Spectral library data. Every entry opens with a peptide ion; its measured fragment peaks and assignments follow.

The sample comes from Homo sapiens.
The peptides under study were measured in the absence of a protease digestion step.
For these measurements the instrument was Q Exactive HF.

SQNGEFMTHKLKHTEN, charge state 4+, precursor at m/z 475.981
133.060 65 y(1)
136.076 67
141.065 39
173.093 35
181.060 71
187.071 70
199.071 32 b(2)-17
214.537 32
216.097 82 b(2)
223.107 100
226.155 41
239.101 46
240.134 98
244.166 45
245.080 31 y(2)-17
295.103 56
299.061 45
369.119 73
370.728 42
466.236 31
469.306 31
472.251 32
488.261 34
500.205 31 y(4)
503.773 37 y(8)^2+
540.621 36
554.289 71 y(9)^2+
578.289 41
582.540 48
582.793 65
583.045 53
583.278 39
619.818 48 y(10)^2+
628.291 33 y(5)
639.401 31
662.368 83
662.878 65
683.184 38
684.843 34 y(11)-17^2+
693.345 76 y(11)^2+
Assignment confidence: confident